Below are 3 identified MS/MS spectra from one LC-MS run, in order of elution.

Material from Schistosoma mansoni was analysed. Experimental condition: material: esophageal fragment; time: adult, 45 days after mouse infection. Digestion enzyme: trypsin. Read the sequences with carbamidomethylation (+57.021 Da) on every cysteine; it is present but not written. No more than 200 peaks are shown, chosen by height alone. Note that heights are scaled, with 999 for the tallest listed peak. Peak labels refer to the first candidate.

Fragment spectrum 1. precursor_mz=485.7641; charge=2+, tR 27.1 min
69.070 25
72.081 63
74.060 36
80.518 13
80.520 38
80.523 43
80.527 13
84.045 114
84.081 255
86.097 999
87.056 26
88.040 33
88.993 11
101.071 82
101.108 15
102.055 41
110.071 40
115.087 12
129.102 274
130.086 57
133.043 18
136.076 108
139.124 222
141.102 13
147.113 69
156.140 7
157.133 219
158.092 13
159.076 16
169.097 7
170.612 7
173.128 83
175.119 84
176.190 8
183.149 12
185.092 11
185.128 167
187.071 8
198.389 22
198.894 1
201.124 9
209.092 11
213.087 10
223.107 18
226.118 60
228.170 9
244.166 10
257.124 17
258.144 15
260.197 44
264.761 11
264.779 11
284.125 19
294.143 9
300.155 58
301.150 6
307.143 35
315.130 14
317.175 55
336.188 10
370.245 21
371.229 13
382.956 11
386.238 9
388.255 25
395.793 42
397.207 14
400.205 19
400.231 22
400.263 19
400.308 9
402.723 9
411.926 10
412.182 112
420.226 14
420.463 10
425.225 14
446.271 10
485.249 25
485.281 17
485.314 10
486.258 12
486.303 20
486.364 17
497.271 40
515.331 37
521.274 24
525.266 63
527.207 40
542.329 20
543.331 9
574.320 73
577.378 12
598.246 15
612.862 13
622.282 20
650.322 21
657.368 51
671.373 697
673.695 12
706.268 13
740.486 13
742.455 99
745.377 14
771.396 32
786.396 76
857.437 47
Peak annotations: 147.113 (y1 +K), 260.197 (y2 +I), 388.255 (y3 +Q), 574.320 (y5 +GE), 671.373 (y6 +P), 336.188 (y6^2), 786.396 (y7 +D), 857.437 (y8 +A), 185.128 (b2 +IA), 300.155 (b3 +D), 397.207 (b4 +P), 129.102 (y1-H2O), 130.086 (y1-NH3), 370.245 (y3-H2O), 371.229 (y3-NH3), 157.133 (a2), 159.076 (internal AD-CO), 185.092 (internal DP-CO), 187.071 (internal AD), 213.087 (internal DP), 284.125 (internal ADP), 315.130 (internal GEQ), 412.182 (internal PGEQ), 525.266 (internal PGEQI), 84.045 (imm(E-H2O)), 84.081 (imm(K-NH3)), 86.097 (imm(L/I)), 88.040 (imm(D)), 101.071 (imm(Q)), 101.108 (imm(K)), 102.055 (imm(E))
Suggested sequence: IADPGEQIK
Conf.: confident
Mass error: +0.6 ppm

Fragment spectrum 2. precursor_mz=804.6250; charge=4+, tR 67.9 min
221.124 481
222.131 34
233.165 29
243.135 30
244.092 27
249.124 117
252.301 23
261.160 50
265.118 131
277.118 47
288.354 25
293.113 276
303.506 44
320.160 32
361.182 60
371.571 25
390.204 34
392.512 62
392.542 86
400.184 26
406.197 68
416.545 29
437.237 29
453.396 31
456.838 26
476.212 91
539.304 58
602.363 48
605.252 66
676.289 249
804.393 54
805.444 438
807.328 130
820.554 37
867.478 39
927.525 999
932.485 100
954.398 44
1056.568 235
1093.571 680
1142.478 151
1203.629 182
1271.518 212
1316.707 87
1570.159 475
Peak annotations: 361.182 (y3 +ADR), 476.212 (y4 +D), 605.252 (y5 +E), 676.289 (y6 +A), 807.328 (y7 +M), 954.398 (y8 +F), 1142.478 (y10 +ST), 1271.518 (y11 +E), 249.124 (b2 +TF), 320.160 (b3 +A)
Suggested sequence: TFADEERINQLEEQLKESTFMAEDADR
Conf.: probable
Mass error: -0.5 ppm
Probable co-eluting peptide: KVEWEFIPTSGLKPGMHITGGDIYGIVPENTLVQHR [z=5] - 539.304 (y4), 867.478 (y7), 932.485 (b7), 1093.571 (y9)

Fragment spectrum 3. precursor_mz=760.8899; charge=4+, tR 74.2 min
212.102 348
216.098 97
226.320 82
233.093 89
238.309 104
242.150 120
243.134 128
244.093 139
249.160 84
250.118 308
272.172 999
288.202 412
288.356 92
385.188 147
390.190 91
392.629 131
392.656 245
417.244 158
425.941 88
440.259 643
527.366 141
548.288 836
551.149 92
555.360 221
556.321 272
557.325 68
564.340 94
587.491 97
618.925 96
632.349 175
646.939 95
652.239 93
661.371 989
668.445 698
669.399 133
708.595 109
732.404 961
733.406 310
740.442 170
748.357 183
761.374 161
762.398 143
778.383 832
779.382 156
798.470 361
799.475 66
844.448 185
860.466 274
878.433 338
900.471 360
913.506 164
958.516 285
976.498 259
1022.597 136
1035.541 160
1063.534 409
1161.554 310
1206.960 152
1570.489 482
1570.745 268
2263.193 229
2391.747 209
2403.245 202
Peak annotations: 288.202 (y2 +LR), 417.244 (y3 +E), 548.288 (y4 +M), 661.371 (y5 +I), 732.404 (y6 +A), 860.466 (y7 +Q), 1161.554 (y10 +DAD), 556.321 (b6), 669.399 (b7 +L), 740.442 (b8 +A), 900.471 (b9 +C), 1063.534 (b10 +Y), 1035.541 (a10), 557.325 (b6 13C), 733.406 (y6 13C)
Suggested sequence: GRAGTILACYLAYKNNLDADQAIMELR
Conf.: probable
Mass error: +1.1 ppm